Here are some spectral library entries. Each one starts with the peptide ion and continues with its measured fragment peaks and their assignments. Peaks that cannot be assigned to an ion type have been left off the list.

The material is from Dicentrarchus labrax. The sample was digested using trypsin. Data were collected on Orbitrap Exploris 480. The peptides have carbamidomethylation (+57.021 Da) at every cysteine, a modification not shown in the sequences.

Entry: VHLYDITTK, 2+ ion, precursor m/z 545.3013
add_peak(129.102, 67) <y1-18>
add_peak(130.086, 19) <y1-17>
add_peak(136.076, 100) <Imm-Y>
add_peak(147.113, 35) <y1>
add_peak(209.140, 23) <a2>
add_peak(237.135, 75) <b2>
add_peak(248.161, 17) <y2>
add_peak(349.209, 17) <y3>
add_peak(350.219, 20) <b3>
add_peak(462.295, 13) <y4>
add_peak(495.766, 49) <y8^2+>
add_peak(740.383, 28) <y6>
add_peak(853.467, 60) <y7>
Confidence: high

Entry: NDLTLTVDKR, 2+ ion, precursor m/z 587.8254
add_peak(158.092, 2) <y1-17>
add_peak(175.119, 25) <y1>
add_peak(187.144, 7) <int. LT-28>
add_peak(197.128, 3) <int. LT-18>
add_peak(201.123, 5) <int. TV>
add_peak(202.082, 22) <a2>
add_peak(212.067, 4) <b2-18>
add_peak(213.050, 3) <b2-17>
add_peak(215.139, 10) <int. LT>
add_peak(229.117, 3) <int. DL>
add_peak(230.077, 79) <b2>
add_peak(244.129, 2) <int. DK>
add_peak(303.214, 72) <y2>
add_peak(312.155, 3) <int. DLT-18>
add_peak(315.166, 5) <a3>
add_peak(325.149, 4) <b3-18>
add_peak(326.133, 6) <b3-17>
add_peak(330.167, 3) <int. DLT>
add_peak(343.161, 36) <b3>
add_peak(366.225, 4) <y6^2+>
add_peak(407.743, 2) <y7-18^2+>
add_peak(416.749, 8) <y7^2+>
add_peak(418.240, 8) <y3>
add_peak(426.197, 16) <b4-18>
add_peak(444.207, 17) <b4>
add_peak(464.286, 3) <y8-18^2+>
add_peak(473.290, 12) <y8^2+>
add_peak(517.309, 11) <y4>
add_peak(521.803, 2) <y9-18^2+>
add_peak(530.806, 5) <y9^2+>
add_peak(539.283, 4) <b5-18>
add_peak(578.824, 5) <precursor-18^2+>
add_peak(618.357, 54) <y5>
add_peak(713.438, 2) <y6-18>
add_peak(731.441, 58) <y6>
add_peak(814.482, 4) <y7-18>
add_peak(832.489, 100) <y7>
add_peak(945.573, 27) <y8>
add_peak(1060.600, 4) <y9>
Confidence: high

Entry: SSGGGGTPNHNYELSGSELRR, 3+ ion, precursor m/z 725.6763
add_peak(145.060, 3) <int. SG>
add_peak(147.076, 28) <a2>
add_peak(157.061, 9) <b2-18>
add_peak(175.071, 18) <b2>
add_peak(175.119, 15) <y1>
add_peak(214.082, 11) <b3-18>
add_peak(222.655, 5) <y3^2+>
add_peak(271.103, 3) <b4-18>
add_peak(289.114, 3) <b4>
add_peak(385.148, 3) <b6-18>
add_peak(402.719, 3) <y7^2+>
add_peak(459.260, 7) <y8^2+>
add_peak(486.192, 6) <b7-18>
add_peak(605.310, 6) <y10^2+>
add_peak(648.647, 10) <y18^3+>
add_peak(667.656, 26) <y19^3+>
add_peak(696.667, 16) <y20^3+>
add_peak(719.673, 11) <precursor-18^3+>
add_peak(730.864, 11) <y12^2+>
add_peak(787.406, 3) <y7-17>
add_peak(787.885, 7) <y13^2+>
add_peak(827.406, 3) <y14-18^2+>
add_peak(827.899, 11) <y14-17^2+>
add_peak(836.412, 100) <y14^2+>
add_peak(886.937, 8) <y15^2+>
add_peak(906.933, 4) <y16-17^2+>
add_peak(915.448, 14) <y16^2+>
add_peak(917.513, 3) <y8>
add_peak(935.451, 5) <y17-17^2+>
add_peak(943.958, 17) <y17^2+>
add_peak(963.955, 5) <y18-17^2+>
add_peak(972.467, 20) <y18^2+>
add_peak(991.976, 6) <y19-18^2+>
add_peak(992.468, 12) <y19-17^2+>
add_peak(1000.979, 50) <y19^2+>
add_peak(1044.503, 4) <y20^2+>
Confidence: high